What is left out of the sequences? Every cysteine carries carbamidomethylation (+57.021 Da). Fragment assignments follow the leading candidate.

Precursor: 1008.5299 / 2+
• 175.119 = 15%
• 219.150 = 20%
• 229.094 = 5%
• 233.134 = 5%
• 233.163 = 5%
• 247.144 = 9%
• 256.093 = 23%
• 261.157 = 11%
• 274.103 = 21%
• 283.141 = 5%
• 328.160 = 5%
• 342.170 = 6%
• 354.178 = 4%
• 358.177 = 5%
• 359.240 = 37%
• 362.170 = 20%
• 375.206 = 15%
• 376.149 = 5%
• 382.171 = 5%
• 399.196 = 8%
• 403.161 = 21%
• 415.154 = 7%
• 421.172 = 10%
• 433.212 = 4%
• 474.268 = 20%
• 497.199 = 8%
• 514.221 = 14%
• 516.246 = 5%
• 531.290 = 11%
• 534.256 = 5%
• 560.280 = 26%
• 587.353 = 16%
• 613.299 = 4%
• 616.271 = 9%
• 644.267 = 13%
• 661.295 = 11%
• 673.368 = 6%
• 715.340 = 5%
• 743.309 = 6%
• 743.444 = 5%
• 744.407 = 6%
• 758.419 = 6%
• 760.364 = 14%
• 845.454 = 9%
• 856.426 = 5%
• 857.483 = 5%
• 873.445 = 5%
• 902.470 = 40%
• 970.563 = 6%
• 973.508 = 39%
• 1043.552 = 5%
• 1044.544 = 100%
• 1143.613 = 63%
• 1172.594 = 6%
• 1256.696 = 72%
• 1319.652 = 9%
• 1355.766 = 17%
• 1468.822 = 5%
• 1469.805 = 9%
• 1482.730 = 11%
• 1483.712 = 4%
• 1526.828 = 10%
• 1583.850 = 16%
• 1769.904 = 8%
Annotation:
m/z 175.12: y_1+ +R
m/z 359.24: y_3+ +AL
m/z 474.27: y_4+ +D
m/z 531.29: y_5+ +G
m/z 758.42: y_7+ +NI
m/z 845.45: y_8+ +S
m/z 902.47: y_9+ +G
m/z 973.51: y_10+ +A
m/z 1044.54: y_11+ +A
m/z 1143.61: y_12+ +V
m/z 1256.70: y_13+ +L
m/z 1355.77: y_14+ +V
m/z 1469.81: y_15+ +N
m/z 1526.83: y_16+ +G
m/z 1583.85: y_17+ +G
m/z 1769.90: y_19+ +DA
m/z 247.14: b_2+ +FV
m/z 362.17: b_3+ +D
m/z 433.21: b_4+ +A
m/z 661.30: b_7+ +GGN
m/z 760.36: b_8+ +V
m/z 873.45: b_9+ +L
m/z 1043.55: b_11+ +VA
m/z 644.27: b_7-NH3+
m/z 856.43: b_9-NH3+
m/z 219.15: a_2+
m/z 229.09: int GGN
m/z 328.16: int GGNV
Best hit: FVDAGGNVLVAAGSNIGDALR (99%)
Mods: none | Molecular formula: C87H142N26O29 | Calculated monoisotopic mass: 2015.0436 Da | Mass error: +0.8 ppm | Bonds covered: 17 of 20 | Source protein: Dolichyl-diphosphooligosaccharide--protein glycosyltransferase 48 kDa subunit (ostb-1, P45971)

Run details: Organisms in this study: Caenorhabditis elegans and Homo sapiens. For digestion, trypsin was used. Data were collected with HCD fragmentation on Q Exactive HF.